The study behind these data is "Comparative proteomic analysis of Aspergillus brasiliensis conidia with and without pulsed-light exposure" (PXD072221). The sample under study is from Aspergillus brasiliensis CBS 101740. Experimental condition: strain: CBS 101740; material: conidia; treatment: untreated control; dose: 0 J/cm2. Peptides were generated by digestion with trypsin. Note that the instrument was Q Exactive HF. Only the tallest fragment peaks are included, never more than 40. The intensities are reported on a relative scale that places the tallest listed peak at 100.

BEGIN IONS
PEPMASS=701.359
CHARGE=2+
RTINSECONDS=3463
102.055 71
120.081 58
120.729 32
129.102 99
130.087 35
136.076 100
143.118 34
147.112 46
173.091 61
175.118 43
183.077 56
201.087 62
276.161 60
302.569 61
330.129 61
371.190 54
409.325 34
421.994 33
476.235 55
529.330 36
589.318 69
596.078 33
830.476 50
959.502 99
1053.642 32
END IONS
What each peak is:
m/z 102.055: a1
m/z 129.102: y1-H2O
m/z 130.087: y1-NH3
m/z 147.112: y1
m/z 173.091: a2
m/z 183.077: b2-H2O
m/z 201.087: b2
m/z 330.129: b3
m/z 371.190: internal IEQ
m/z 476.235: y4
m/z 589.318: y5
m/z 959.502: y8
Putative peptide: EAEIEQIIAEEK (99%)
Molecular formula: C60H100N14O24 | Explained intensity: 56% | Cleavages seen: 6 of 11 | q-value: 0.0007 | Source protein: Protein kinase domain-containing protein (ASPBRDRAFT_124368, A0A1L9UMA7) | Protein positions: 79-90 | Neutral mass: 1400.703 Da | Residues the ladder does not order: E1-A2, E5-I7, A9-E11